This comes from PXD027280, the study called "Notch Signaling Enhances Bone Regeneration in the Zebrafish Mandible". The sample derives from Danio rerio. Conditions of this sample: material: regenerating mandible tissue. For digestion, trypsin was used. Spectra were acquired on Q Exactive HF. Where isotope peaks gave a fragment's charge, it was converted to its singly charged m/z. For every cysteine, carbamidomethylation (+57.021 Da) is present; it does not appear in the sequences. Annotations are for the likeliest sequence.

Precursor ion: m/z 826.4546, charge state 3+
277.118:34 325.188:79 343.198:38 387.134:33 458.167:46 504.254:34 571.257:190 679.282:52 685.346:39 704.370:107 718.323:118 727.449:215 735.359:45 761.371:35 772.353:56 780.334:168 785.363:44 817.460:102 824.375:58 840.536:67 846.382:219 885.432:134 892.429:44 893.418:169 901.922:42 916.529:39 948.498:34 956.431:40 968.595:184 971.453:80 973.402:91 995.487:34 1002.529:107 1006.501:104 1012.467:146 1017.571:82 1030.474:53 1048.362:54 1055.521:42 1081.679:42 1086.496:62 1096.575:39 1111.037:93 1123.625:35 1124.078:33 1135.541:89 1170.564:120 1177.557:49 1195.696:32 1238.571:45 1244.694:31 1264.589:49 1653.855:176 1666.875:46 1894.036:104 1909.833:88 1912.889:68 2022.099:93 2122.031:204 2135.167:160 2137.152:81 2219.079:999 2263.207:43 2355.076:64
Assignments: 504.254 (y4) | 704.370 (y6 +SI) | 817.460 (y7 +L) | 916.529 (y8 +V) | 1017.571 (y9 +T) | 1244.694 (y11 +NL) | 1666.875 (y15) | 1894.036 (y17 +NL) | 2022.099 (y18 +Q) | 2135.167 (y19 +L) | 2263.207 (y20 +Q) | 343.198 (b3 +ITQ) | 1002.529 (y18-H2O++) | 325.188 (b3-H2O)
Top hit: ITQLQNLDGLHNLTVLSIQSNR (prob. 99%)
Calculated mass: 2476.3398 Da
Error: +0.9 ppm
Matched intensity: 17%
Bond coverage: 11 of 21
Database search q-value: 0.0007
From protein: Protein phosphatase 1 regulatory subunit 7 (ppp1r7, Q32PL1)
Protein's organism: Danio rerio
Observed mass: 2476.342 Da